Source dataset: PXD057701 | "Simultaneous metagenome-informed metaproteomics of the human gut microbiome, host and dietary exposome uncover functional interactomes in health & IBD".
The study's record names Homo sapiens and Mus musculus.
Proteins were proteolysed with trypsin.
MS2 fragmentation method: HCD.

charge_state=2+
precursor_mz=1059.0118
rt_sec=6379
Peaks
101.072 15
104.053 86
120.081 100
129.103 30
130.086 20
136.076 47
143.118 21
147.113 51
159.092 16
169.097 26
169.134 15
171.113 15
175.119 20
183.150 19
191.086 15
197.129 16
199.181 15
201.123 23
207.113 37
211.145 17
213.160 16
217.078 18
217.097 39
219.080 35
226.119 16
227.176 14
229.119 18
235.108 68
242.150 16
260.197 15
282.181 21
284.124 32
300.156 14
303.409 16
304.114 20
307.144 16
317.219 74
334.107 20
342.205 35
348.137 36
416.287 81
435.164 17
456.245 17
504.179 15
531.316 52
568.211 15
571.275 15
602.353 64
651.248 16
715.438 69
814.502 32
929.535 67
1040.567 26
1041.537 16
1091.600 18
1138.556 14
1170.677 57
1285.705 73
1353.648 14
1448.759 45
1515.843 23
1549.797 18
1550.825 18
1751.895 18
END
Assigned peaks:
m/z 147.113: y1
m/z 260.197: y2
m/z 317.219: y3
m/z 416.287: y4
m/z 531.316: y5
m/z 602.353: y6
m/z 715.438: y7
m/z 814.502: y8
m/z 929.535: y9
m/z 1170.677: y11
m/z 1285.705: y12
m/z 1448.759: y13
m/z 235.108: b2
m/z 568.211: b5
m/z 129.103: y1-H2O
m/z 130.086: y1-NH3
m/z 1040.567: y10-NH3
m/z 217.097: b2-H2O
m/z 348.137: b3-H2O
m/z 651.248: b6-H2O
m/z 207.113: a2
m/z 143.118: int(GI-CO)
m/z 171.113: int(GI)
m/z 191.086: int(SM-CO)
m/z 201.123: int(DL-CO)
m/z 213.160: int(VL)
m/z 219.080: int(SM)
m/z 229.119: int(DL)
m/z 242.150: int(LQ)
m/z 300.156: int(LAD)
m/z 304.114: int(SDT)
m/z 334.107: int(MSD)
m/z 456.245: int(LQDV)
m/z 101.072: imm. Q
m/z 104.053: imm. M
m/z 120.081: imm. F
m/z 136.076: imm. Y
Candidate peptides: {"FSMSDTYDLQDVLADVGIK": "99%"}
Elemental formula: C93H145N21O33S; Theoretical neutral mass: 2116.0034 Da; Error: +2.6 ppm; Explained intensity: 74%; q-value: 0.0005; Precursor neutral mass: 2116.009 Da; Order not fixed by the main ion series: F1-S2, M3-D5, L9-Q10